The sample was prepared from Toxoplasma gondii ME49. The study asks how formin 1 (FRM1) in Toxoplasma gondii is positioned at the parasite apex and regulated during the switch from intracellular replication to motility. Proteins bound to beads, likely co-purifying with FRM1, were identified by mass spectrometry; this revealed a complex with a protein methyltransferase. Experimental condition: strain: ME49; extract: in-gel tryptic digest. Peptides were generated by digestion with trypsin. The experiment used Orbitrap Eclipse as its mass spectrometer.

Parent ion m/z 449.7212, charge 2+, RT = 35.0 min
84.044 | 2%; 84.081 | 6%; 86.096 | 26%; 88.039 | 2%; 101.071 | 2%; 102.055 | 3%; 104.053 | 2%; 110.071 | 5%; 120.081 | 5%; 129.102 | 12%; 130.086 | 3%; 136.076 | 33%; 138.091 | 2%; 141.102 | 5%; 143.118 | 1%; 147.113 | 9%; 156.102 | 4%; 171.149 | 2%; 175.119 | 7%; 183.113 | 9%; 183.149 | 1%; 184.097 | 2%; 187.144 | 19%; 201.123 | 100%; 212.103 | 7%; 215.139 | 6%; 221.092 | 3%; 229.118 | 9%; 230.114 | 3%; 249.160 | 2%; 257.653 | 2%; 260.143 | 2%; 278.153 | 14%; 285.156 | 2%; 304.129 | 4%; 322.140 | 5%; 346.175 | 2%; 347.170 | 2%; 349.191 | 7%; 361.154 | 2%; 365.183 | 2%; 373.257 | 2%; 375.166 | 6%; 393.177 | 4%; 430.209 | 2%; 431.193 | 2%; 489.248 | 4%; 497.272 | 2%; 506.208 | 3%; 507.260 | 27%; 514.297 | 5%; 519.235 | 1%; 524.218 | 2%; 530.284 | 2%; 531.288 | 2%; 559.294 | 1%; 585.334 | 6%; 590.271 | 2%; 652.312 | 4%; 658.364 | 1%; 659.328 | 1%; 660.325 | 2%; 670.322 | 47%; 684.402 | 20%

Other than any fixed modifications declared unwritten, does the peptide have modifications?
Nope.

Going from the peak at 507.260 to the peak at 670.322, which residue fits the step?
The gap amounts to 163.062; the matching residue is tyrosine (Y) at residue mass 163.063.

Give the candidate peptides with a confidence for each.
DLYGTAMK
Match confidence: near certain

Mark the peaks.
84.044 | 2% [unknown]; 84.081 | 6% [imm K-17]; 86.096 | 26% [imm L/I]; 88.039 | 2% [a1]; 101.071 | 2% [unknown]; 102.055 | 3% [unknown]; 104.053 | 2% [imm M]; 110.071 | 5% [unknown]; 120.081 | 5% [unknown]; 129.102 | 12% [y1-18]; 130.086 | 3% [y1-17]; 136.076 | 33% [imm Y]; 138.091 | 2% [unknown]; 141.102 | 5% [unknown]; 143.118 | 1% [unknown]; 147.113 | 9% [y1]; 156.102 | 4% [unknown]; 171.149 | 2% [unknown]; 175.119 | 7% [unknown]; 183.113 | 9% [unknown]; 183.149 | 1% [unknown]; 184.097 | 2% [unknown]; 187.144 | 19% [unknown]; 201.123 | 100% [a2]; 212.103 | 7% [GTA-18 internal]; 215.139 | 6% [unknown]; 221.092 | 3% [YG internal]; 229.118 | 9% [b2]; 230.114 | 3% [GTA internal]; 249.160 | 2% [unknown]; 257.653 | 2% [unknown]; 260.143 | 2% [y2-18]; 278.153 | 14% [y2]; 285.156 | 2% [unknown]; 304.129 | 4% [YGT-18 internal]; 322.140 | 5% [YGT internal]; 346.175 | 2% [unknown]; 347.170 | 2% [unknown]; 349.191 | 7% [y3]; 361.154 | 2% [GTAM internal]; 365.183 | 2% [unknown]; 373.257 | 2% [unknown]; 375.166 | 6% [unknown]; 393.177 | 4% [YGTA internal]; 430.209 | 2% [unknown]; 431.193 | 2% [b4-18]; 489.248 | 4% [y5-18]; 497.272 | 2% [unknown]; 506.208 | 3% [unknown]; 507.260 | 27% [y5]; 514.297 | 5% [unknown]; 519.235 | 1% [unknown]; 524.218 | 2% [unknown]; 530.284 | 2% [unknown]; 531.288 | 2% [unknown]; 559.294 | 1% [unknown]; 585.334 | 6% [unknown]; 590.271 | 2% [unknown]; 652.312 | 4% [y6-18]; 658.364 | 1% [unknown]; 659.328 | 1% [unknown]; 660.325 | 2% [unknown]; 670.322 | 47% [y6]; 684.402 | 20% [unknown]

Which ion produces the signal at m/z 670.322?
Peak m/z 670.322 -> y6: the last 6 residues (YGTAMK), charge 1+.

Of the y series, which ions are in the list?
y1, y2, y3, y5 and y6.

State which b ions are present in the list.
b2.